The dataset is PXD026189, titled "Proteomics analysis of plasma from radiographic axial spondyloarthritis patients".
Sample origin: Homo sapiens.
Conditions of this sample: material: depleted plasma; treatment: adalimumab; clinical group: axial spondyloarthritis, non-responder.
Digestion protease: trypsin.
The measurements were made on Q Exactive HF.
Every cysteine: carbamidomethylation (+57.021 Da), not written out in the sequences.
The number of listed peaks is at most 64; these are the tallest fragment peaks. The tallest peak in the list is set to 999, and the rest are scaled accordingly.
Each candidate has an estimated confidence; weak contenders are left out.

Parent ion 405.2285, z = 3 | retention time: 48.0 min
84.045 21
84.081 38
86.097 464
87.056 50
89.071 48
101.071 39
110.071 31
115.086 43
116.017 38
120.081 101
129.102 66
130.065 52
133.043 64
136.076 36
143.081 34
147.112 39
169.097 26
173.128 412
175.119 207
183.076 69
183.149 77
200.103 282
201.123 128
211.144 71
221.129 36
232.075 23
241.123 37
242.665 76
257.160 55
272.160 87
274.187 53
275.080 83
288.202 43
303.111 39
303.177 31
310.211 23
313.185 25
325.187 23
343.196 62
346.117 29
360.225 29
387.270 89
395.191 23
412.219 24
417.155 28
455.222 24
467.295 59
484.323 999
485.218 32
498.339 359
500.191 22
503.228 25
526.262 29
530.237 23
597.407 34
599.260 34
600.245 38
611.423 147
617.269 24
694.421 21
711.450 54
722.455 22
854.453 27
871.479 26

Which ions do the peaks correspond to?
y1 175.119
y2 274.187
y3 387.270
y4 484.323
y4++ 242.665
y5 597.407
y6 711.450
y7 871.479
b2 201.123
b3 272.160
b4 343.196
b5 503.228
b6 617.269
y2-NH3 257.160
y4-NH3 467.295
y6-NH3 694.421
y7-NH3 854.453
b4-H2O 325.187
b5-H2O 485.218
b6-H2O 599.260
b6-NH3 600.245
a2 173.128
internal AA-CO 115.086
internal AA 143.081
internal LP-CO 183.149
internal LP 211.144
internal AC 232.075
internal CN 275.080
internal AAC 303.111
internal PIV 310.211
internal ACN 346.117
internal AACN 417.155
imm L/I 86.097
imm N 87.056
imm C(cam) 133.043

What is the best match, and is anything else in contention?
TVAACNLPIVR 99%

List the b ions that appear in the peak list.
b2, b3, b4, b5 and b6.

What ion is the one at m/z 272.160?
m/z 272.160 is due to b3, that is, the first 3 residues (TVA), charge 1+.

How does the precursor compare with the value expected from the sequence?
The calculated m/z equals 405.2289; accordingly, the error equals -1.0 ppm.